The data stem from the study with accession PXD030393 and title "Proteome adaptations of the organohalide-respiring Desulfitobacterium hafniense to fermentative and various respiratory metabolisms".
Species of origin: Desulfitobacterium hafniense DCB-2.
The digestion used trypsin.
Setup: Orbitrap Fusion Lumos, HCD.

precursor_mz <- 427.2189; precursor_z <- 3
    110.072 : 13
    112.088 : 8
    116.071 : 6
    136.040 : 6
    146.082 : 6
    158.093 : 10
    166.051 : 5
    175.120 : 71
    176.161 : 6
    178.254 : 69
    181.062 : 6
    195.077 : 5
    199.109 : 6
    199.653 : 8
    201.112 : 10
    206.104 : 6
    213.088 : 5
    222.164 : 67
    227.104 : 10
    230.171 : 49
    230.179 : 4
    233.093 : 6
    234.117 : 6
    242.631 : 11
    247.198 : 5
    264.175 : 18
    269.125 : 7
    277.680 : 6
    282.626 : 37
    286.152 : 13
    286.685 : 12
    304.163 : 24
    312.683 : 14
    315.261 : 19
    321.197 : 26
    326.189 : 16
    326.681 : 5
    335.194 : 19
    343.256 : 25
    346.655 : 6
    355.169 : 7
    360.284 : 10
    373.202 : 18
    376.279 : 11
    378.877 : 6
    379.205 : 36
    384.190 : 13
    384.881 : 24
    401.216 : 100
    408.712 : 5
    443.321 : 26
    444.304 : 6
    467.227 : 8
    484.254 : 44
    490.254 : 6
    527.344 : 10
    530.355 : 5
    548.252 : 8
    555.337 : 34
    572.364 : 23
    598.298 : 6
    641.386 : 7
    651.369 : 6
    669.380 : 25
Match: (+229.16)-LM(+15.99)QNM(+15.99)PER
P(correct): 95%
Mods: a TMT 6/10/11-plex tag on the N-terminus, oxidation on M2 and oxidation on M5
Theoretical neutral mass: 1278.6263 Da
Matched intensity: 37%
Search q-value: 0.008
Source protein: Large ribosomal subunit protein uL13 (rplM, B8FW04)
Protein's organism: Desulfitobacterium hafniense
Measured neutral mass: 1278.635 Da
Residues whose order the peaks leave open: M2-N4
Matched peaks: 175.120 is y1 | 304.163 is y2 | 401.216 is y3 | 201.112 is y3 2+ | 548.252 is y4 | 343.256 is b1 | 158.093 is y1-NH3 | 286.152 is y2-H2O | 384.190 is y3-NH3 | 484.254 is y4-CH4SO | 598.298 is y5-CH4SO | 315.261 is a1 | 112.088 is immonium R-NH3 | 230.171 is cleaved tag